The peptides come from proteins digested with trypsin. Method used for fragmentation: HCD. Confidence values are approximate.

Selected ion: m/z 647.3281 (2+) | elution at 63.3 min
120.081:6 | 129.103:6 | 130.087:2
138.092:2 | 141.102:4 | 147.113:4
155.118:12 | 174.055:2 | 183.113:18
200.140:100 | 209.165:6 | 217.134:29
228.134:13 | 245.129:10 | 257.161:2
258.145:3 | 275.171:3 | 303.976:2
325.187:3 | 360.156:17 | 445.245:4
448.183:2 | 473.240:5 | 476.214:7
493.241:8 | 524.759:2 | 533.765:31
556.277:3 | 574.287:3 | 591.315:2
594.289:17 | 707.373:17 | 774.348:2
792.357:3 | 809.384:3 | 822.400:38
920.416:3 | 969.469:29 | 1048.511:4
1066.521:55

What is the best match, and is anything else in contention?
  NLPFDLTW[Dioxidation]QK [90%]

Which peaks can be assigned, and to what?
a(2) = 200.14 | y(8) = 1066.52 | y(6) = 822.40 | y(8)++ = 533.77 | y(7) = 969.47 | internal PF-CO = 217.13 | y(4) = 594.29 | y(5) = 707.37 | internal PFD = 360.16 | b(2) = 228.13 | internal PF = 245.13 | y(3) = 493.24 | y(3)-NH3 = 476.21 | y(1)-H2O = 129.10 | immonium F = 120.08 | internal LPFD = 473.24 | y(8)-H2O = 1048.51 | y(1) = 147.11 | y(2)-NH3 = 258.15 | internal PFDLTW[Dioxidation] = 792.36 | y(2) = 275.17 | b(3) = 325.19 | internal PFDLT = 574.29 | y(8)-H2O++ = 524.76 | internal TW[Dioxidation]Q = 448.18 | y(1)-NH3 = 130.09 | y(2)-H2O = 257.16

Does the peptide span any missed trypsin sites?
Missed sites: 0.

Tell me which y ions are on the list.
y1, y2, y3, y4, y5, y6, y7 and y8.

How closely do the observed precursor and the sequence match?
Using the theoretical m/z of 647.3273, one obtains an error of +1.2 ppm.

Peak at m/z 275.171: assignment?
That peak, m/z 275.171, is y(2): the last 2 residues (QK), charge 1+.